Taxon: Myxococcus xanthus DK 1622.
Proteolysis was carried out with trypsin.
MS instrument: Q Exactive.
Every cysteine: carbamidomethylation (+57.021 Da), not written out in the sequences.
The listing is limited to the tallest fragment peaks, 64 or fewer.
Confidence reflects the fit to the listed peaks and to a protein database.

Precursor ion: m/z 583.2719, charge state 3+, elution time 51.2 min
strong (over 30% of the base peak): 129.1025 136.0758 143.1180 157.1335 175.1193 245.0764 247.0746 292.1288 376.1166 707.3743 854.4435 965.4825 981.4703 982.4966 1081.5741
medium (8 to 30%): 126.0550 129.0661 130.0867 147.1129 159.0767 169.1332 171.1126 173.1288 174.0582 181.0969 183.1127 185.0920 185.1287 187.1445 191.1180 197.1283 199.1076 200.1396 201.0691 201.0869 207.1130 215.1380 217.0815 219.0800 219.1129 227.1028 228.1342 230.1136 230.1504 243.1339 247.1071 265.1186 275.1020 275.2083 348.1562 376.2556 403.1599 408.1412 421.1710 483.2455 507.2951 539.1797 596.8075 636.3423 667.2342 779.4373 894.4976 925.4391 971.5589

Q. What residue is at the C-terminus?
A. Lysine, symbol K.

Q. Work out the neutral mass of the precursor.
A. Multiplying (m/z − 1.00728) by 3 gives a neutral mass of 1746.794 Da.

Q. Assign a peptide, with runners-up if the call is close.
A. MDEYQVQFAEMTKK
P(correct): 0.99

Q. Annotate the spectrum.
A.
- y1, 147.1129
- y2, 275.2083
- y3, 376.2556
- y4, 507.2951
- y5, 636.3423
- y6, 707.3743
- y7, 854.4435
- y8, 982.4966
- y9, 1081.5741
- b2, 247.0746
- b3, 376.1166
- b4, 539.1797
- b5, 667.2342
- y1-H2O, 129.1025
- y1-NH3, 130.0867
- y8-NH3, 965.4825
- y8-NH3^2+, 483.2455
- y10-NH3^2+, 596.8075
- a2, 219.0800
- internal-FAE, 348.1562
- internal-EYQ-H2O, 403.1599
- internal-DEY, 408.1412
- internal-EYQ, 421.1710
- Y immonium, 136.0758

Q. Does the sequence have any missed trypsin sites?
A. The sequence shows 1: after K13.

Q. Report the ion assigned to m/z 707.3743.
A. The ion at m/z 707.3743 is y6, corresponding to the last 6 residues (AEMTKK), charge 1+.

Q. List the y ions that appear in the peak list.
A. y1, y2, y3, y4, y5, y6, y7, y8 and y9.